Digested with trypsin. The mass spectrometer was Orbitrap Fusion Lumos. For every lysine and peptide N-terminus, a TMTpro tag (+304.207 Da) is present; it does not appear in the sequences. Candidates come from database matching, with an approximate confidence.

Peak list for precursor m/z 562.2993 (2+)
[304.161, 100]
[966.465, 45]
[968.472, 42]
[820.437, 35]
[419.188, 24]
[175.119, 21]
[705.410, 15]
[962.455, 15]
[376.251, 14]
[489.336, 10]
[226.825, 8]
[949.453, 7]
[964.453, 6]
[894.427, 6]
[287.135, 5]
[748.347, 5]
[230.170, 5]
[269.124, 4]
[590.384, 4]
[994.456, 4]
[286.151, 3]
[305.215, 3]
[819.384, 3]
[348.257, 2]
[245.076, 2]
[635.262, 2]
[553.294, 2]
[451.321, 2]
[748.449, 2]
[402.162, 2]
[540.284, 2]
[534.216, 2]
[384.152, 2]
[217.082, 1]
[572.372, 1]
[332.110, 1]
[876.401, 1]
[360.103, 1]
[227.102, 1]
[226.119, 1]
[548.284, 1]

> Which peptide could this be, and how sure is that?
- ALTDDER - almost certain

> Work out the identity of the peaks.
y2 = 304.161 | b5 = 820.437 | y3 = 419.188 | y1 = 175.119 | b4 = 705.410 | b1 = 376.251 | b2 = 489.336 | y2-NH3 = 287.135 | y6 = 748.347 | b3 = 590.384 | y2-H2O = 286.151 | whole tag = 305.215 | a1 = 348.257 | int DE = 245.076 | y5 = 635.262 | p-H2O 2+ = 553.294 | y3-NH3 = 402.162 | y4 = 534.216 | int TD = 217.082 | b3-H2O = 572.372 | int TDD = 332.110 | int DDE = 360.103

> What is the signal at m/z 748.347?
Identity of m/z 748.347: y6 - the last 6 residues (LTDDER), charge 1+.

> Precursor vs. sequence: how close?
Theoretical m/z 562.2994; mass error -0.1 ppm.